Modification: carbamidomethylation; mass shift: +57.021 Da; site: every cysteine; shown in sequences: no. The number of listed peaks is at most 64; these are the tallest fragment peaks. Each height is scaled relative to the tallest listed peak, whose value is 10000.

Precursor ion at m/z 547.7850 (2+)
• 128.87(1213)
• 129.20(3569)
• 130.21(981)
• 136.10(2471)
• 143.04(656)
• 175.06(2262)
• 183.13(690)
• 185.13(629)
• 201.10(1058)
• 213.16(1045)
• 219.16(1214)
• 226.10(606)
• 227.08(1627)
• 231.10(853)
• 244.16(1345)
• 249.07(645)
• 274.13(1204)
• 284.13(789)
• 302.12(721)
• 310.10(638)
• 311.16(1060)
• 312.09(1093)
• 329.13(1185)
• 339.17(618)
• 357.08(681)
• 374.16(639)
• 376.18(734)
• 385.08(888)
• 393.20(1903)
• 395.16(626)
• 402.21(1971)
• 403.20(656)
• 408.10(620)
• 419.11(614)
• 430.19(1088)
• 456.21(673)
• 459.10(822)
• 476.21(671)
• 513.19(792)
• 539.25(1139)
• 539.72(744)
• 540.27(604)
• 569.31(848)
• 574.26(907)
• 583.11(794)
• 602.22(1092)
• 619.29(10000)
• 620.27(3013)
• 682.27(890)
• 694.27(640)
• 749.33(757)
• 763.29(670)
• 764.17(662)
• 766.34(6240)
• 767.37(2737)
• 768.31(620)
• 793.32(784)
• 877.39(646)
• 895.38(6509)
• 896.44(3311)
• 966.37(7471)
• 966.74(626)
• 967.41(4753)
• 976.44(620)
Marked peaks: 175.06: y1 +R | 393.20: y3 +FA | 619.29: y5 +PE | 310.10: y5++ | 766.34: y6 +F | 895.38: y7 +E | 966.37: y8 +A | 329.13: b3 +KAE | 476.21: b4 +F | 376.18: y3-NH3 | 602.22: y5-NH3 | 749.33: y6-NH3 | 877.39: y7-H2O | 183.13: b2-NH3 | 311.16: b3-H2O | 312.09: b3-NH3 | 459.10: b4-NH3 | 620.27: y5 M+1 | 767.37: y6 M+1 | 896.44: y7 M+1
First choice: KAEFPEFAR
Confidence: secure, 99%
Elemental formula: C51H75N13O14
Calculated monoisotopic mass: 1093.5556 Da
Precursor error: -0.2 ppm
Share of listed intensity explained: 54%
Backbone bonds with an ion: 6 of 8
Protein match: Short-chain dehydrogenase/reductase SDR (Tery_1795, Q114M0)
Location: 191-199
Species: Trichodesmium erythraeum
Precursor neutral mass: 1093.555 Da
Residues the ladder does not order: P5-E6, F7-A8

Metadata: This one is from Trichodesmium erythraeum IMS101. The sample: strain: IMS101. The protein sample was treated with trypsin for digestion. Mass spectrometer: Orbitrap Fusion. Fragments were measured at unit resolution, so match them within 0.5 m/z.